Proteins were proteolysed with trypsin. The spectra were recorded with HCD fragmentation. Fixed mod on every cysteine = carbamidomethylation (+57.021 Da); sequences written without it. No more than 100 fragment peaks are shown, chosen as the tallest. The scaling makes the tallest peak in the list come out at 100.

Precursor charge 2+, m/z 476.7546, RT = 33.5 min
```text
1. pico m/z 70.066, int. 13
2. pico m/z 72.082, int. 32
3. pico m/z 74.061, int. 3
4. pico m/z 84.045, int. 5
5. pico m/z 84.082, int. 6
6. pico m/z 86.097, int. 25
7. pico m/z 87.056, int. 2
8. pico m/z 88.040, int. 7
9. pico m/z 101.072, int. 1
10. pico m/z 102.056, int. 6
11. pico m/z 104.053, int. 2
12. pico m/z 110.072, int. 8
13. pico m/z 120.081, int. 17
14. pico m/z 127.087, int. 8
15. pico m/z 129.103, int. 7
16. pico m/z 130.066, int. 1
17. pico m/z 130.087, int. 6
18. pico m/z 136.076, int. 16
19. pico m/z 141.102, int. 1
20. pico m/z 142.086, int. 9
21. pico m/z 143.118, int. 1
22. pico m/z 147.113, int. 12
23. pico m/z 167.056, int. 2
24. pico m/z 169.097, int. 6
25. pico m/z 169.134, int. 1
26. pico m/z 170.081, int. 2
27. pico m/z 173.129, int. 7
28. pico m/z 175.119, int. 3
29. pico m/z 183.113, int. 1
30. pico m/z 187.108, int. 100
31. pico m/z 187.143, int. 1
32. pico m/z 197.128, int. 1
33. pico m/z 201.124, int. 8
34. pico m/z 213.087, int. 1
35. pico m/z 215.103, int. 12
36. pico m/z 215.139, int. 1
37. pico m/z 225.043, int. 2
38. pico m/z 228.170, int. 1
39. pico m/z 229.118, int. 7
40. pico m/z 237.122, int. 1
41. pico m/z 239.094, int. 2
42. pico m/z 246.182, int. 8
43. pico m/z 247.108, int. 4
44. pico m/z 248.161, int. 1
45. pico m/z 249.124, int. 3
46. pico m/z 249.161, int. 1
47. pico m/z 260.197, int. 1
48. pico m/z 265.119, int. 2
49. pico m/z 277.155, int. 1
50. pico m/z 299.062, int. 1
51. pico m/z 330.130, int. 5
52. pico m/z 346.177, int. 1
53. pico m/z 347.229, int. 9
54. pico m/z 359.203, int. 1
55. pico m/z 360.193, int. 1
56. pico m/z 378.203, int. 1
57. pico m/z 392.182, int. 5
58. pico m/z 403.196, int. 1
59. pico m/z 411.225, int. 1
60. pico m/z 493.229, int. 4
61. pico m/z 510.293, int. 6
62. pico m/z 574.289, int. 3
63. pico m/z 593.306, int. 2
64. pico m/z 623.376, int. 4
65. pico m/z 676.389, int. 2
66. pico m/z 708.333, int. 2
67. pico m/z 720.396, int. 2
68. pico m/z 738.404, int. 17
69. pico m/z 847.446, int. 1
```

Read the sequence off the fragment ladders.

The precursor at m/z 476.7546, charge 2+, has a neutral mass of 951.495 Da.

y ions, from the C-terminus, starting at water plus a proton (19.018):
y1 147.113: +128.095 = K
y2 246.182: +99.069 = V
y3 347.229: +101.047 = T
y4 510.293: +163.064 = Y
y5 623.376: +113.083 = L/I
y6 738.404: +115.028 = D
Gap from the last y ion to MH+: 214.10 = a gap consistent with D + V

b fragments, read from the N-terminus, starting with one proton (1.007):
b2 215.103: +214.096 = a gap consistent with D + V
b3 330.130: +115.027 = D

That gives [214.096 Da]DLYTVK; these steps do not settle the rest. Any L could be I.

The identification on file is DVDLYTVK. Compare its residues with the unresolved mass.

The gap of 214.096 is DV, calculated 214.095.
Peptide mass: 951.491 Da (calculated).

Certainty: very strong, 99%
Matched peaks: 72.082 = imm. V, 74.061 = imm. T, 84.082 = imm. K-NH3, 86.097 = imm. L/I, 88.040 = a1, 129.103 = y1-H2O, 130.087 = y1-NH3, 136.076 = imm. Y, 147.113 = y1, 173.129 = internal TV-CO, 183.113 = internal TV-H2O, 187.108 = a2, 201.124 = internal TV, 215.103 = b2, 228.170 = y2-H2O, 229.118 = internal DL, 237.122 = internal YT-CO, 246.182 = y2, 247.108 = internal YT-H2O, 249.161 = internal LY-CO, 265.119 = internal YT, 277.155 = internal LY, 330.130 = b3, 347.229 = y3, 360.193 = internal LYT-H2O, 378.203 = internal LYT, 392.182 = internal DLY, 493.229 = internal DLYT, 510.293 = y4, 623.376 = y5, 720.396 = y6-H2O, 738.404 = y6